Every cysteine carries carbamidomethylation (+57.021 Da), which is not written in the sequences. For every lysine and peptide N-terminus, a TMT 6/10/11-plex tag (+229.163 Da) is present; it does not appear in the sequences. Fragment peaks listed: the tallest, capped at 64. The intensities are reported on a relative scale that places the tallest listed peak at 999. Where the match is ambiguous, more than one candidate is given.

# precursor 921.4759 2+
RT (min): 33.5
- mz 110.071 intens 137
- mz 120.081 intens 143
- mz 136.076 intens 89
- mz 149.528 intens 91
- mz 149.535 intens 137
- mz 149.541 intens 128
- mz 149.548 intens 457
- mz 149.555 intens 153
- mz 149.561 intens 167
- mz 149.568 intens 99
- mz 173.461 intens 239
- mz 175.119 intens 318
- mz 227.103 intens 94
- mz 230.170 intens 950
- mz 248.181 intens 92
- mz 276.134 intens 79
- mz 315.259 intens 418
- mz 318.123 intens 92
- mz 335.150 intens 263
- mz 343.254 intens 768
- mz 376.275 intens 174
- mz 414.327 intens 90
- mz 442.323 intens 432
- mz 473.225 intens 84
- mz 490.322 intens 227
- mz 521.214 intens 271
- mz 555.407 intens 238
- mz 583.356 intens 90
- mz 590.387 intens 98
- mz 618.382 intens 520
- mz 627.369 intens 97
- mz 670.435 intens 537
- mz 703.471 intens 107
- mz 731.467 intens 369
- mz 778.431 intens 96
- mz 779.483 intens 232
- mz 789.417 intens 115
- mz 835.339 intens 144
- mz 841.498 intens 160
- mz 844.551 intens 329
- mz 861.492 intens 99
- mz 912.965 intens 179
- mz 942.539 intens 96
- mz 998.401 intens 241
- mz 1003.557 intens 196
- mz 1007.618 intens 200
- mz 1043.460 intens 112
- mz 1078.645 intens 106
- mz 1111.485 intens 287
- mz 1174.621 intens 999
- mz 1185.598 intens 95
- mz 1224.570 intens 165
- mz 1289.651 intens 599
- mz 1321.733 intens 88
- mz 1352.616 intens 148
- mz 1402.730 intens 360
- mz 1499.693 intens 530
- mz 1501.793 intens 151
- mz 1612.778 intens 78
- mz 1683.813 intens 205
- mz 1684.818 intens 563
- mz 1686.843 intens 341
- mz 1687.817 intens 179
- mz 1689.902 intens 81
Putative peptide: IFQILYANEGECR
Conf.: very strong
Modified residues: only the fixed ones
Monoisotopic mass: 1840.9345 Da
Mass error: +1.5 ppm
Backbone bonds with an ion: 10 of 12
Neutral mass: 1840.937 Da
Peak annotations:
120.08  imm F
136.08  imm Y
175.12  y1
230.17  whole tag
315.26  a1
318.12  y2-NH3
335.15  y2
343.25  b1
490.32  b2
521.21  y4
590.39  a3
618.38  b3
703.47  a4
731.47  b4
835.34  y7
844.55  b5
912.97  precursor-NH3^2
998.40  y8
1007.62  b6
1078.65  b7
1111.49  y9
1224.57  y10
1321.73  b9
1352.62  y11
1499.69  y12

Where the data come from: Material from Homo sapiens was analysed. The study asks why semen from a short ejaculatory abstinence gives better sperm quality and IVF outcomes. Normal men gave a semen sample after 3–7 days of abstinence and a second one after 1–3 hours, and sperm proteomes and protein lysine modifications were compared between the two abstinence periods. Conditions of this sample: material: sperm from semen; clinical group: normal. Proteins were digested with trypsin. Spectra were recorded on Orbitrap Fusion using HCD fragmentation.